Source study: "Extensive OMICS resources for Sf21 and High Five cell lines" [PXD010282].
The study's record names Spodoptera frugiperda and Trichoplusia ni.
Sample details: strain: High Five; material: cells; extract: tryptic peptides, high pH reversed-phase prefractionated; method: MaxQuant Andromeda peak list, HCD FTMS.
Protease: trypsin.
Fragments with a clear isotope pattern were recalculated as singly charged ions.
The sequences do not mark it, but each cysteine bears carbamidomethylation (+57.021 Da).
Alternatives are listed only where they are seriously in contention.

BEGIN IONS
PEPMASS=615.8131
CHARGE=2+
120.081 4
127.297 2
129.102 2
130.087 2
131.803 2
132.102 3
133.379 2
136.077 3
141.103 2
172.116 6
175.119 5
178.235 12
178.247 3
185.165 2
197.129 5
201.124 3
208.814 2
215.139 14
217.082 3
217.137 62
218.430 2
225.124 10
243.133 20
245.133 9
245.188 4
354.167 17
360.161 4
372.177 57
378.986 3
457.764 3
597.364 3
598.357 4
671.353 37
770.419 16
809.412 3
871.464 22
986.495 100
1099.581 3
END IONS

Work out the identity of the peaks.
120.08,immonium F
136.08,immonium Y
175.12,y1
201.12,int TV
217.08,int DT
217.14,a2
245.13,b2
360.16,b3
671.35,y5
770.42,y6
871.46,y7
986.50,y8
1099.58,y9

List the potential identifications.
MIDTVSVFYR (0.99)

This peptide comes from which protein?
Calcium-transporting ATPase (LOC118272463, A0A9R0DME5, Spodoptera frugiperda), residues 650 to 659; it is shared, with other genes numbering 2.

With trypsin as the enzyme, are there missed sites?
None.

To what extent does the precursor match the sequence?
Using the theoretical m/z of 615.8130, one obtains an error of +0.2 ppm.

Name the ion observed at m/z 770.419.
Peak m/z 770.419 -> y6: the last 6 residues (VSVFYR), charge 1+.